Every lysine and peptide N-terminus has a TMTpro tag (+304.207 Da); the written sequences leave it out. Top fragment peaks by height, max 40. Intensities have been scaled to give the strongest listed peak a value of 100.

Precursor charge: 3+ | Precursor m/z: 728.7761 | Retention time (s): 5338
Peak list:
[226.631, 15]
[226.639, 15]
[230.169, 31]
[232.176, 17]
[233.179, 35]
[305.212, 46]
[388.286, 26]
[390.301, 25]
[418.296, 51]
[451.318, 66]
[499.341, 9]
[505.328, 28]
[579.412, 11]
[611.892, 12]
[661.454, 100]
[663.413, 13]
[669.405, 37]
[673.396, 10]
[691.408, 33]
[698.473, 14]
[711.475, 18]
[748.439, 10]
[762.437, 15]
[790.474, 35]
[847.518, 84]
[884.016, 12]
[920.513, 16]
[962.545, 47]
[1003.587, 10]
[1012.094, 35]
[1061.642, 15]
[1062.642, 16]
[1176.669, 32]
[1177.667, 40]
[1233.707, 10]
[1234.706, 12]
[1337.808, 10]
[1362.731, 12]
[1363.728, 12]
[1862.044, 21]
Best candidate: ISWVKDGEPLK (99%)
Modified residues: only the fixed ones
Cleavages seen: 8 of 10
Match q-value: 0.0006
Precursor neutral mass: 2183.306 Da
Stretches of unproven order: G7-E8, P9-L10
Ions assigned:
| m/z | ion |
|---|---|
| 305.212 | whole tag |
| 390.301 | a1 |
| 418.296 | b1 |
| 451.318 | y1 |
| 505.328 | b2 |
| 611.892 | b5 2+ |
| 661.454 | y3 |
| 663.413 | a3 |
| 669.405 | b6 2+ |
| 673.396 | b3-H2O |
| 691.408 | b3 |
| 762.437 | b8 2+ |
| 790.474 | b4 |
| 847.518 | y5 |
| 884.016 | y10 2+ |
| 962.545 | y6 |
| 1337.808 | b6 |

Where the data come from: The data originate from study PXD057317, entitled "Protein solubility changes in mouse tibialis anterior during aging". Species: Mus musculus. Tissue fractions run on short SDS gels, in-gel trypsin digestion, 18-plex TMT labelling, pooled, basic pH reverse-phase HPLC fractionation, nano C18 LC-MS/MS (90 min) on Orbitrap Exploris 480, data-dependent HCD. Recorded for this sample: material: tibialis anterior muscle; fraction: 30. Proteolytic enzyme: trypsin. Mass spectrometer Orbitrap Exploris 480, fragmentation HCD.